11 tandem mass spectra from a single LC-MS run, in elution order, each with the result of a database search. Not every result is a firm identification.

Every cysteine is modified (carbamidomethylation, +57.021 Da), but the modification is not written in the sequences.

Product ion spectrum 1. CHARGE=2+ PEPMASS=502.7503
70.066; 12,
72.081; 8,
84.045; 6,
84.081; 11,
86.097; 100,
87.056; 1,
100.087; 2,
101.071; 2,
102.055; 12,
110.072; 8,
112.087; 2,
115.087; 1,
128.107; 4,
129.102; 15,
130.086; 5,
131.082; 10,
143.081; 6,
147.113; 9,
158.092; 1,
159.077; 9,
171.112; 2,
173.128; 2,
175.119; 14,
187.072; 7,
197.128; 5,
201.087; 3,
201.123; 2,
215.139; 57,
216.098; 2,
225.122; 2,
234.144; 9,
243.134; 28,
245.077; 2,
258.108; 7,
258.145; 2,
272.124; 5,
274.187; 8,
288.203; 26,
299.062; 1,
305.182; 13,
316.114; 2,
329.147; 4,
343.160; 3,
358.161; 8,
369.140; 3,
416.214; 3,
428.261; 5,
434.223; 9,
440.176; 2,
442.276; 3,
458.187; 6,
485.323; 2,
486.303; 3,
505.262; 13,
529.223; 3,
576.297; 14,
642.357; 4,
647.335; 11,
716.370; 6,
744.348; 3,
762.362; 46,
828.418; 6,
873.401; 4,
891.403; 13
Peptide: LEDAAAEASK
Certainty: 99%
Runners-up: nothing close
Annotated peaks:
immonium E-H2O: 84.045
immonium K-NH3: 84.081
immonium L/I: 86.097
immonium E: 102.055
int AA-CO: 115.087
y1-H2O: 129.102
y1-NH3: 130.086
int AS-CO: 131.082
int AA: 143.081
y1: 147.113
int AS: 159.077
int DA: 187.072
int AE: 201.087
a2: 215.139
b2-H2O: 225.122
y2: 234.144
b2: 243.134
int ED: 245.077
int DAA: 258.108
int AAE: 272.124
y3: 305.182
int EDA: 316.114
int DAAA: 329.147
int AAAE: 343.160
b3: 358.161
y4-H2O: 416.214
y4: 434.223
y5: 505.262
y6: 576.297
y7: 647.335
y8-H2O: 744.348
y8: 762.362
y9-H2O: 873.401
y9: 891.403

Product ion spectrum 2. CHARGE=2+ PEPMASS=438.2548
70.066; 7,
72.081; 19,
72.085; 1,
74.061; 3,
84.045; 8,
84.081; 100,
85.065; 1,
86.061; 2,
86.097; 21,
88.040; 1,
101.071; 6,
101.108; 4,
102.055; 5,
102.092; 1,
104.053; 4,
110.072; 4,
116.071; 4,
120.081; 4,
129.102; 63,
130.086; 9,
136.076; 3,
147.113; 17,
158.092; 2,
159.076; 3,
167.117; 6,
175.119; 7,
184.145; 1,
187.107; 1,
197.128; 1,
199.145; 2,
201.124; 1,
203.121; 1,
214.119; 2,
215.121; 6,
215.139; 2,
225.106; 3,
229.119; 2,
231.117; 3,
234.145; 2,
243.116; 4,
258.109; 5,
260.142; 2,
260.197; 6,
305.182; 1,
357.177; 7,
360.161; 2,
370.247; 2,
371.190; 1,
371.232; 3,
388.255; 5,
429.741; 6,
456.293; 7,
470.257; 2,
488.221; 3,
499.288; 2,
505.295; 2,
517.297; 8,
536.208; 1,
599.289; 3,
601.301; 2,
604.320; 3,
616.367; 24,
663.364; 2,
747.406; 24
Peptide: KMVEQLK
Certainty: 99%
Runners-up: nothing close
Annotated peaks:
immonium V: 72.081
immonium E-H2O: 84.045
immonium K-NH3: 84.081
immonium L/I: 86.097
immonium Q: 101.071
a1: 101.108
immonium E: 102.055
immonium M: 104.053
y1-H2O: 129.102
y1-NH3: 130.086
y1: 147.113
b2-NH3: 243.116
b2: 260.142
y2: 260.197
int VEQ: 357.177
int MVE: 360.161
y3-H2O: 370.247
int EQL: 371.190
y3-NH3: 371.232
y3: 388.255
prec-NH3 2+: 429.741
int VEQL: 470.257
y4-H2O: 499.288
y4: 517.297
b5-NH3: 599.289
y5: 616.367
y6: 747.406

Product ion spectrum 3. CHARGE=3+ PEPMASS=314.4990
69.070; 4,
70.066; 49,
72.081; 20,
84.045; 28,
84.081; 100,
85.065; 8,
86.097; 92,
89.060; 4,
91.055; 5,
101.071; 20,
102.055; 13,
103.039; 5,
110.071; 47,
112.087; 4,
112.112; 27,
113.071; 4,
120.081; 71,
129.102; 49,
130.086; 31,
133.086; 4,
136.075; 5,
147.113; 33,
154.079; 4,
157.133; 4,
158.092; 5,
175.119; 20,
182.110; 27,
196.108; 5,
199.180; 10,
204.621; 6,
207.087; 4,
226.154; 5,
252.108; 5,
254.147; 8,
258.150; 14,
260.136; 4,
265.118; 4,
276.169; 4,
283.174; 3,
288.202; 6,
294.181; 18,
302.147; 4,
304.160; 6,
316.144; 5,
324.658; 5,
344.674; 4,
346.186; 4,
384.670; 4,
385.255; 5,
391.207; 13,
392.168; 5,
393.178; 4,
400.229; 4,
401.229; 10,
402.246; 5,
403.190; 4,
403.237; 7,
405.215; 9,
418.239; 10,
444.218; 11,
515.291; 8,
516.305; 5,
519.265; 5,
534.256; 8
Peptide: FSREQFK
Certainty: 80%
Runners-up: another sequence or form - 20%
Annotated peaks:
immonium E-H2O: 84.045
immonium K-NH3: 84.081
immonium Q: 101.071
immonium E: 102.055
immonium R-NH3: 112.087
immonium F: 120.081
y1-H2O: 129.102
y1-NH3: 130.086
y1: 147.113
b3 2+: 196.108
y2-H2O: 276.169
y2: 294.181
b5-NH3 2+: 316.144
b5 2+: 324.658
b3: 391.207
y3-NH3: 405.215
y4-NH3: 534.256

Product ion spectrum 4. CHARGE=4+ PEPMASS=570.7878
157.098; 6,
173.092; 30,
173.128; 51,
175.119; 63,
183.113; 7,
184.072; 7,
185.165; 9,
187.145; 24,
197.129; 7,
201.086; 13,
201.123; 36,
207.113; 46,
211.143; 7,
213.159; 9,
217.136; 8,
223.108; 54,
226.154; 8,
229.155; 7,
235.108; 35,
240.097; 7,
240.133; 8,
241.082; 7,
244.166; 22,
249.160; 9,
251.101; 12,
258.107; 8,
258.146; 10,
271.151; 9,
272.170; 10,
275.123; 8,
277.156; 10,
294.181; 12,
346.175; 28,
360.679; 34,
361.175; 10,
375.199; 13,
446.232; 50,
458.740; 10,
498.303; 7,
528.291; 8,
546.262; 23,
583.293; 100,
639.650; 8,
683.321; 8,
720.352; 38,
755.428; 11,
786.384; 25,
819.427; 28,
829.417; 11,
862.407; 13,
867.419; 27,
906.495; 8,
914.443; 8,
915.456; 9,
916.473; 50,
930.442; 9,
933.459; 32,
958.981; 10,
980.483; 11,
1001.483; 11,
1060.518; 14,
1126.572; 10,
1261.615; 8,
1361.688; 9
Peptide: LSYAGGRPPSYAGSPVHHAAER
Certainty: 90%
Runners-up: nothing close
Annotated peaks:
int AE-CO: 173.092
a2: 173.128
y1: 175.119
b2-H2O: 183.113
int PV: 197.129
int AE: 201.086
b2: 201.123
int YA-CO: 207.113
int SY-CO: 223.108
int YA: 235.108
int SY: 251.101
int GGR: 271.151
int HH: 275.123
b3-H2O: 346.175
y6 2+: 360.679
y3: 375.199
y4: 446.232
y8 2+: 458.740
y5: 583.293
y19 3+: 639.650
y6: 720.352
y7: 819.427
y18-H2O 2+: 914.443
y8: 916.473
y19 2+: 958.981
b20-NH3 2+: 980.483
y10: 1060.518

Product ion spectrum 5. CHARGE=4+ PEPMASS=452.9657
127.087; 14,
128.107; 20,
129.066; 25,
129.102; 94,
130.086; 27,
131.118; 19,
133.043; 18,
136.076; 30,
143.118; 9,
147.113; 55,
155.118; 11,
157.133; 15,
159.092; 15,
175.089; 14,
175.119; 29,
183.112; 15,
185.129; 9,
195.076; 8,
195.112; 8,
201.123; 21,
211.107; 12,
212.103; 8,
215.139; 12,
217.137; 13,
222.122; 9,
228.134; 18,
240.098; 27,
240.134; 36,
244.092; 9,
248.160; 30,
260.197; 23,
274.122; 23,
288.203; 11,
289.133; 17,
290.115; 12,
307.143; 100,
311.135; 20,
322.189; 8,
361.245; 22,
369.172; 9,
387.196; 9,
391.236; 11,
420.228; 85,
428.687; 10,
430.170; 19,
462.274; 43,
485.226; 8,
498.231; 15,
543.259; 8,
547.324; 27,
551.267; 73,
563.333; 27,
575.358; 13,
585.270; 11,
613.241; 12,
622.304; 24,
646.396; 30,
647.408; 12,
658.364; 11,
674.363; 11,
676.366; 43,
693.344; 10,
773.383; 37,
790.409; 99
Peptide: EKEEDKDLEAAMLCK
Certainty: 90%
Runners-up: nothing close
Annotated peaks:
y1-H2O: 129.102
y1-NH3: 130.086
immonium C(cam): 133.043
y1: 147.113
b2-H2O: 240.134
int AAM: 274.122
y2-H2O: 289.133
y2-NH3: 290.115
y2: 307.143
b3-H2O: 369.172
y3: 420.228
b7-H2O 2+: 428.687
b8-H2O 2+: 485.226
y4: 551.267
b10-H2O 2+: 585.270
b5-H2O: 613.241
y5: 622.304
y6: 693.344

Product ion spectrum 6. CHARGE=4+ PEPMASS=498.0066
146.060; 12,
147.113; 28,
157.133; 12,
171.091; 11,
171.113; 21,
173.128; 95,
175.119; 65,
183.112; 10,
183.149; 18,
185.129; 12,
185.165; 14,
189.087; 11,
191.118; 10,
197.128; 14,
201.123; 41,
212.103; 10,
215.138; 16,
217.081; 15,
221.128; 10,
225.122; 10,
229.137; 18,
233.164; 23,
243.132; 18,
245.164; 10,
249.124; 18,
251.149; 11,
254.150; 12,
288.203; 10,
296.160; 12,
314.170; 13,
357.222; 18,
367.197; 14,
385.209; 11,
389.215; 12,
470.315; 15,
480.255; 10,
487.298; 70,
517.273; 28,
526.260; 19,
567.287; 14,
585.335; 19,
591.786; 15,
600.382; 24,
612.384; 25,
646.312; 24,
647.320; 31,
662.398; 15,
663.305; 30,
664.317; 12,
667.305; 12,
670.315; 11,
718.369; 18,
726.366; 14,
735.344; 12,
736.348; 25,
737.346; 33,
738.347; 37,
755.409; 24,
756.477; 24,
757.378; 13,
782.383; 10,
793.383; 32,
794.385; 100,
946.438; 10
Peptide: RVTLDGDSEEMGVIPSKR
Certainty: 90%
Runners-up: nothing close
Annotated peaks:
y1: 175.119
b3: 357.222
b4: 470.315
y4: 487.298
b5: 585.335
y5: 600.382
y7: 756.477
b7: 757.378

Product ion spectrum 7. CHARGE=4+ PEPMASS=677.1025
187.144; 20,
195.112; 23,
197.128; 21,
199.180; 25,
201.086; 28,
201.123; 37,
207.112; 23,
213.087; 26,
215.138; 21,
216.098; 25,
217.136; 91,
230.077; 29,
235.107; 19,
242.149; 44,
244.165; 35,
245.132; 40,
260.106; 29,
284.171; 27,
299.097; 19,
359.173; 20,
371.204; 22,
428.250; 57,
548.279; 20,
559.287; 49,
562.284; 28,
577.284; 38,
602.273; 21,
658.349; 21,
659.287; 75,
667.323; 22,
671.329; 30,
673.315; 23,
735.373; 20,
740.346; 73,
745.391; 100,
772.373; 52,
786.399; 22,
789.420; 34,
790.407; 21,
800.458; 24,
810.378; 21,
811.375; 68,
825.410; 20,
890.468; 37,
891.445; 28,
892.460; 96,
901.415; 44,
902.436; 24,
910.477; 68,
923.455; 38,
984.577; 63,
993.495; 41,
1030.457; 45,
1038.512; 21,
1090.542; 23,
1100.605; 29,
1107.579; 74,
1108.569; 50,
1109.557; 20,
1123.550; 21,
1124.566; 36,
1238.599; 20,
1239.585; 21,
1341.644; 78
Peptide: LAGMHYLHVTLKPTIEEICQSHK
Certainty: 99%
Runners-up: nothing close
Annotated peaks:
b3: 242.149
int AGM: 260.106
y2: 284.171
y3: 371.204
b10 2+: 562.284
y5: 659.287
y11 2+: 671.329
b6: 673.315
y12 2+: 735.373
y6: 772.373
b7: 786.399
y7: 901.415
b8: 923.455
y8: 1030.457
y11: 1341.644

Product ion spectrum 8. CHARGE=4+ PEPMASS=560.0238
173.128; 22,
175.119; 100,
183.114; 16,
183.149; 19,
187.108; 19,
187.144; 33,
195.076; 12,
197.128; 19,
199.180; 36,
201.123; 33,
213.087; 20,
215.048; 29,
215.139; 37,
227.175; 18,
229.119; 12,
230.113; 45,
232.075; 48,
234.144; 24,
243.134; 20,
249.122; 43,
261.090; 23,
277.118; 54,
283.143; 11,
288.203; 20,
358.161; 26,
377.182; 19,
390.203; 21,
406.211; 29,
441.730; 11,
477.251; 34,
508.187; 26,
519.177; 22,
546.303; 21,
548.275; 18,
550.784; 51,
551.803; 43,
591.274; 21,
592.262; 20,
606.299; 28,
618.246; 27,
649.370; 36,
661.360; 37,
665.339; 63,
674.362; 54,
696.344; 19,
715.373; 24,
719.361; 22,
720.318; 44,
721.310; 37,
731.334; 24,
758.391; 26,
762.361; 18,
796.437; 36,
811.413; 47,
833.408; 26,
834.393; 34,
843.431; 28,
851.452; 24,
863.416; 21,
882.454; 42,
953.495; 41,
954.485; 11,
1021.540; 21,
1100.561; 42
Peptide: ACFELTSVTQFAAHQENKR
Certainty: 99%
Runners-up: nothing close
Annotated peaks:
y1: 175.119
b2: 232.075
int TQF: 377.182
int FEL: 390.203
y6 2+: 406.211
y7 2+: 441.730
y8 2+: 477.251
b4: 508.187
y4: 546.303
y9 2+: 550.784
y10-NH3 2+: 606.299
y11 2+: 665.339
y5: 674.362
y13 2+: 758.391
y6: 811.413
y7: 882.454
y8: 953.495
y9: 1100.561

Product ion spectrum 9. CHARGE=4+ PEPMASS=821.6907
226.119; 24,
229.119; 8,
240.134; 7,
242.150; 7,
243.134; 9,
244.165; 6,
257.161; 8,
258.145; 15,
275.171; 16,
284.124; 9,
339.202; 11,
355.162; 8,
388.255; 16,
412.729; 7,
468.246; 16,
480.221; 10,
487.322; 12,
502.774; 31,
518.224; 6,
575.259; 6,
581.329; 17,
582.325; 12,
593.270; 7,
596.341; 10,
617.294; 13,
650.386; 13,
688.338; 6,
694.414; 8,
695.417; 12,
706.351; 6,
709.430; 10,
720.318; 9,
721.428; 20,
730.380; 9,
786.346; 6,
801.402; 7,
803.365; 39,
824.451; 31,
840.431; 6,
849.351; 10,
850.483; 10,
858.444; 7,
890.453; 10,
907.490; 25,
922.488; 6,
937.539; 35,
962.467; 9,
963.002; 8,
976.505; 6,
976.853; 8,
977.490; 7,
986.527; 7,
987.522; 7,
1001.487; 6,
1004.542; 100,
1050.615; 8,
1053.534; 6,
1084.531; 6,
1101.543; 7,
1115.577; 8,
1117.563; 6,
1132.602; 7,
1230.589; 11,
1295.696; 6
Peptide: DIKPQLELIEDEEKLKETQPGEAYVIQK
Certainty: 99%
Runners-up: nothing close
Annotated peaks:
int PQ: 226.119
b2: 229.119
int QL: 242.150
int LE: 243.134
y4 2+: 244.165
y2-H2O: 257.161
y2-NH3: 258.145
y2: 275.171
int PGE: 284.124
b3-H2O: 339.202
int PGEA: 355.162
y3: 388.255
b7 2+: 412.729
int PQLE: 468.246
y4: 487.322
y9 2+: 502.774
int PGEAY: 518.224
b10-H2O 2+: 581.329
b5: 582.325
int PGEAYV: 617.294
y5: 650.386
int PQLELI: 694.414
b6: 695.417
y6: 721.428
b7: 824.451
y8-NH3: 890.453
y8: 907.490
y16-NH3 2+: 922.488
b8: 937.539
y25 3+: 976.505
y9-H2O: 986.527
y9-NH3: 987.522
y9: 1004.542
b9: 1050.615
y10-NH3: 1115.577
y19 2+: 1117.563
y10: 1132.602

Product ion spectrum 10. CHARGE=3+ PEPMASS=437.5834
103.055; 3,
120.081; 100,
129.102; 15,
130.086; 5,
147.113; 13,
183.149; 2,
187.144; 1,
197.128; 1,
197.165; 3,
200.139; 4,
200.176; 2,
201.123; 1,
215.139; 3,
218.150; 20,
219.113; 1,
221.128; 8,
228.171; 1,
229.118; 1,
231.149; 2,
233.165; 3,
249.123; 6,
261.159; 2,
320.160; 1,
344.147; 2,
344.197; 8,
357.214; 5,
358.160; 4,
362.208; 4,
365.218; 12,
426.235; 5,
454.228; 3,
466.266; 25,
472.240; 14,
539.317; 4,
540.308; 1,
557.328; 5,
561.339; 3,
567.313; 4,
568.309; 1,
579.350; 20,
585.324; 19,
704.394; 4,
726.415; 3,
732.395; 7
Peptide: KVEDLFLTFAK
Certainty: 99%
Runners-up: nothing close
Annotated peaks:
immonium F: 120.081
y1-H2O: 129.102
y1-NH3: 130.086
y1: 147.113
int LT-CO: 187.144
int LT-H2O: 197.128
y2-H2O: 200.139
a2: 200.176
y2-NH3: 201.123
int LT: 215.139
y2: 218.150
int FA: 219.113
int TF-CO: 221.128
b2: 228.171
int VE: 229.118
int LF-CO: 233.165
int TF: 249.123
int LF: 261.159
int TFA: 320.160
int VED: 344.147
int FLT-H2O: 344.197
b3: 357.214
int EDL: 358.160
int FLT: 362.208
y3: 365.218
b4-H2O: 454.228
y4: 466.266
b4: 472.240
a5: 557.328
y5-H2O: 561.339
b5-H2O: 567.313
y5: 579.350
b5: 585.324
a6: 704.394
y6: 726.415
b6: 732.395

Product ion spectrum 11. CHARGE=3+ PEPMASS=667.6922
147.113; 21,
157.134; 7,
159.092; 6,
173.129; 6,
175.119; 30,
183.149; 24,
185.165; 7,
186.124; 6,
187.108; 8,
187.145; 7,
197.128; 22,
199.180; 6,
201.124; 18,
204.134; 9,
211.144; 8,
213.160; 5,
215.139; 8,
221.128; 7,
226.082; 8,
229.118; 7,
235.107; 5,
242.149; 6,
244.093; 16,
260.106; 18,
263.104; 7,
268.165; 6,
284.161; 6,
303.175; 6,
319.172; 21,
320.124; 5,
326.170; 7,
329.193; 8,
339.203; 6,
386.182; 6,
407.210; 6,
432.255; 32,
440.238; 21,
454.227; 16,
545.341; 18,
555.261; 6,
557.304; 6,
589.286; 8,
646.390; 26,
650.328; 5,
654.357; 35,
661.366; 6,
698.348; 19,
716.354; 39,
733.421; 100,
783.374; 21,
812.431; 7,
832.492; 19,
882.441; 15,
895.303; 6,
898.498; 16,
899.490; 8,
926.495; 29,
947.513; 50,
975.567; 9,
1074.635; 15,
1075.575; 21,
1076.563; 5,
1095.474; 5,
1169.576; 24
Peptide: FPRPMSPLQDVSTIIGSR
Certainty: 99%
Runners-up: nothing close
Annotated peaks:
y1: 175.119
int PL-CO: 183.149
int VS: 187.108
int TI-CO: 187.145
int TI-H2O: 197.128
int PL: 211.144
int TI: 215.139
int LQ: 242.149
int QD: 244.093
y3: 319.172
int PLQ: 339.203
b7 2+: 407.210
y4: 432.255
int PLQD: 454.227
y5: 545.341
y6: 646.390
b6-H2O: 698.348
b6: 716.354
y7: 733.421
y8: 832.492
a8: 898.498
b8: 926.495
y9: 947.513
y10: 1075.575
b10: 1169.576

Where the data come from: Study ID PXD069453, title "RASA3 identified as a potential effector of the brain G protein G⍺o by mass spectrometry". Material from Mus musculus was analysed. Experimental condition: material: whole brain lysate immunoprecipitate; treatment: anti-Gαo IP, GTPγS; dose: 100 µM nucleotide; extract: gel plug in-gel tryptic digest. The digest was prepared with trypsin. Spectrometer: Q Exactive Plus.